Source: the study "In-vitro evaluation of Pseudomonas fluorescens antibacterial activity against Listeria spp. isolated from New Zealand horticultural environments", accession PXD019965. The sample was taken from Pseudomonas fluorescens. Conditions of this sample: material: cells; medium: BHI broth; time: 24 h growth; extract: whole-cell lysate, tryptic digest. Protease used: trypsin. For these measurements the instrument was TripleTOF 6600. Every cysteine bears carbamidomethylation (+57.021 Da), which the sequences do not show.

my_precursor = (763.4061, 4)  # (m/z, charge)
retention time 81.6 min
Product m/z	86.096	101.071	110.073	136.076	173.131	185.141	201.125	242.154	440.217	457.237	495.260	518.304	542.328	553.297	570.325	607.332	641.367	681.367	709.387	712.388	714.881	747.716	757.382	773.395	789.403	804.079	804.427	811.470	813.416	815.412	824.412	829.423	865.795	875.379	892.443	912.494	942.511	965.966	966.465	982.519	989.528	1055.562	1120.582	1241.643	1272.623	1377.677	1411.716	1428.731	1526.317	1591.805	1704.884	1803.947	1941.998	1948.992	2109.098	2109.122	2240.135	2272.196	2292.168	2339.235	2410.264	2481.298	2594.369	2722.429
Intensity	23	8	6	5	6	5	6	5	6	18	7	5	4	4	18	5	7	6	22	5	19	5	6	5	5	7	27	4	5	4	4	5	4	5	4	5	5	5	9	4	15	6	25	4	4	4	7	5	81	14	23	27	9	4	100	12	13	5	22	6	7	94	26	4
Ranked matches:
1. LSQQLAAVMPAHVIYPQVDAQPAGFSRR, 0.90
Modified residues: none | Monoisotopic mass: 3049.5920 Da | Cleavages seen: 13 of 27 | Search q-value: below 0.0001 | Stretches of unproven order: L1-S2, P10-H12, P16-D19, A20-R28
Interpreted peaks: y9 at 989.528; y9 2+ at 495.260; y13 at 1428.731; y13 2+ at 714.881; y14 at 1591.805; y15 at 1704.884; y16 at 1803.947; y19 at 2109.098; y20 at 2240.135; y20 2+ at 1120.582; y21 at 2339.235; y22 at 2410.264; y22 3+ at 804.079; y23 at 2481.298; y24 at 2594.369; y25 at 2722.429; y25 4+ at 681.367; b2 at 201.125; b4 at 457.237; b5 at 570.325; b6 at 641.367; b7 at 712.388; b8 at 811.470; b9 at 942.511; y7-NH3 at 773.395; y13-NH3 at 1411.716; b4-NH3 at 440.217; b5-NH3 at 553.297; a2 at 173.131; a5 at 542.328; imm(L/I) at 86.096; imm(Q) at 101.071; imm(H) at 110.073; imm(Y) at 136.076